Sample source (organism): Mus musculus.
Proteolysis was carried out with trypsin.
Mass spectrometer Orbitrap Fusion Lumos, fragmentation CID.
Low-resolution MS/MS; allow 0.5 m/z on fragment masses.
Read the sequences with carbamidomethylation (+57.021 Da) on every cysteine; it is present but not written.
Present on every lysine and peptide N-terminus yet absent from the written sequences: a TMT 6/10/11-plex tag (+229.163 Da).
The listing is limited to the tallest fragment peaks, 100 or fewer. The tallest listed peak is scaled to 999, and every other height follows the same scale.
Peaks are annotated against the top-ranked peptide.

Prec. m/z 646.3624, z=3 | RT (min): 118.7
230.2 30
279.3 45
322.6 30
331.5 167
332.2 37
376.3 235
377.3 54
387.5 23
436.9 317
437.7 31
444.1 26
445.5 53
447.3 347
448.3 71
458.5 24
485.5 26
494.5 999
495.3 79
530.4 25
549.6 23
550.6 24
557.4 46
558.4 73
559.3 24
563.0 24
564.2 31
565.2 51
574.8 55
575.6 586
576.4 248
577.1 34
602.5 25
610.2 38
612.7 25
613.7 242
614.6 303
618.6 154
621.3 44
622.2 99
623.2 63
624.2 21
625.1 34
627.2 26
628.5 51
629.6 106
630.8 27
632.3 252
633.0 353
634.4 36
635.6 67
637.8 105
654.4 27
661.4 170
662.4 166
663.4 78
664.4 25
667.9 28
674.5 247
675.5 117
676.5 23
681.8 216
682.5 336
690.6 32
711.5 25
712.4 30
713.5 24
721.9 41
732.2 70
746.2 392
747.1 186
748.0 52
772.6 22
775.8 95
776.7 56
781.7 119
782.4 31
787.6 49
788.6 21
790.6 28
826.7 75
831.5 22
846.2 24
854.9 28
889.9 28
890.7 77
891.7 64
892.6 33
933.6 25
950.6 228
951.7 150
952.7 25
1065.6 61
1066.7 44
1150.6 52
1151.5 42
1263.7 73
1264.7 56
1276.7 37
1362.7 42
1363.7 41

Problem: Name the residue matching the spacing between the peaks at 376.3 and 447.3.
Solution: The gap comes to 71.0. The residue that fits is alanine (A), residue mass 71.0.

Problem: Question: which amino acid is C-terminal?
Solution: Lysine (K)

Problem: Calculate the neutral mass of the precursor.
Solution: 1936.065 Da, found by subtracting 1.00728 from the m/z and multiplying the difference by 3.

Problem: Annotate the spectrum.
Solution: {"376.3": "y1", "447.3": "y2", "674.5": "y4", "787.6": "y5", "950.6": "y6", "1065.6": "y7", "436.9": "b5^2+", "494.5": "b6^2+", "1150.6": "b7", "1263.7": "b8", "632.3": "b8^2+", "1362.7": "b9", "681.8": "b9^2+", "746.2": "b10^2+", "781.7": "b11^2+", "557.4": "y3-18", "558.4": "y3-17", "575.6": "y3 or b7^2+", "377.3": "y1 iso1", "448.3": "y2 iso1", "559.3": "y3-17 iso1", "675.5": "y4 iso1", "788.6": "y5 iso1", "951.7": "y6 iso1", "1066.7": "y7 iso1", "1151.5": "b7 iso1", "1264.7": "b8 iso1", "1363.7": "b9 iso1"}

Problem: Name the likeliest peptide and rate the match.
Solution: {"EREIDDYIVQAK": "very strong, 99%"}

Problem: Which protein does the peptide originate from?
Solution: Receptor expression-enhancing protein 3 (Reep3, Q99KK1), residues 100 to 111.

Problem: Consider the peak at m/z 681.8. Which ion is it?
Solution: Peak m/z 681.8 -> b9^2+: the first 9 residues (EREIDDYIV), charge 2+.

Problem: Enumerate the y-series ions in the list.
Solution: y1, y2, y4, y5, y6 and y7.

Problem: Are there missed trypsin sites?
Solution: After R2; 1 in total.